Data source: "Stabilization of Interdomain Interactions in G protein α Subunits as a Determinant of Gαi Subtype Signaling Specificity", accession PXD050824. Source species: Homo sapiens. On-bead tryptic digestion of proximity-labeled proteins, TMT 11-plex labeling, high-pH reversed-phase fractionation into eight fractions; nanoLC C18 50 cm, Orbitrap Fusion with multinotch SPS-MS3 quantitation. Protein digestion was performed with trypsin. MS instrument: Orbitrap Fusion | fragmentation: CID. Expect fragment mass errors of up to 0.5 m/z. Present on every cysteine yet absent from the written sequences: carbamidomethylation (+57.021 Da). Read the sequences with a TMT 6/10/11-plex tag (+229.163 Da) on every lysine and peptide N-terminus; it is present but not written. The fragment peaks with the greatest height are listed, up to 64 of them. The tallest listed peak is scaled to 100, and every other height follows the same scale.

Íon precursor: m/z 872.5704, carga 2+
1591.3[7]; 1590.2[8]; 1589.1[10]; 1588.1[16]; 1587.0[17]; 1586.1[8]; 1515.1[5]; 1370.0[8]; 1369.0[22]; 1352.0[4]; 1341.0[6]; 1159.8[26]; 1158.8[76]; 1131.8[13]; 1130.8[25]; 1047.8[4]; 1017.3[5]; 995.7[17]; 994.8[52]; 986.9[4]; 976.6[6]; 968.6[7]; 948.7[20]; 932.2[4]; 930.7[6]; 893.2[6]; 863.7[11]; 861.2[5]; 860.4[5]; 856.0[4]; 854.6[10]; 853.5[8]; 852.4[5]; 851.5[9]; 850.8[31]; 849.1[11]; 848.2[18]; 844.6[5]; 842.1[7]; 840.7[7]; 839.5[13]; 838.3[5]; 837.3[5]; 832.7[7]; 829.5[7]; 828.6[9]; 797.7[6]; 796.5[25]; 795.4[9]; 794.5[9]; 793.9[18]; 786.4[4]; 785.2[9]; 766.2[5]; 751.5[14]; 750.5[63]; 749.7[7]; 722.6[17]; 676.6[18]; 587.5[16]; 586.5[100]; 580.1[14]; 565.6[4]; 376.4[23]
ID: YKPTPIPIK
Confidence: 0.98
PTMs: only the fixed ones
Calculated monoisotopic mass: 1743.1267 Da
Mass error: -0.3 ppm
Cleavages seen: 5 of 8
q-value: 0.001
Species: Homo sapiens
Observed mass: 1743.126 Da
Identified fragments: 376.4 -> y1 +K | 586.5 -> y3 +PI | 796.5 -> y5 +PI | 994.8 -> y7 +PT | 676.6 -> y8++ +K | 750.5 -> b2 +YK | 948.7 -> b4 +PT | 1158.8 -> b6 +PI | 580.1 -> b6++ | 1369.0 -> b8 +PI | 976.6 -> y7-H2O | 930.7 -> b4-H2O | 722.6 -> a2 | 1130.8 -> a6 | 1341.0 -> a8 | 863.7 -> prec-H2O++ | 587.5 -> y3 isotope | 751.5 -> b2 isotope | 797.7 -> y5 isotope | 995.7 -> y7 isotope | 1159.8 -> b6 isotope | 1370.0 -> b8 isotope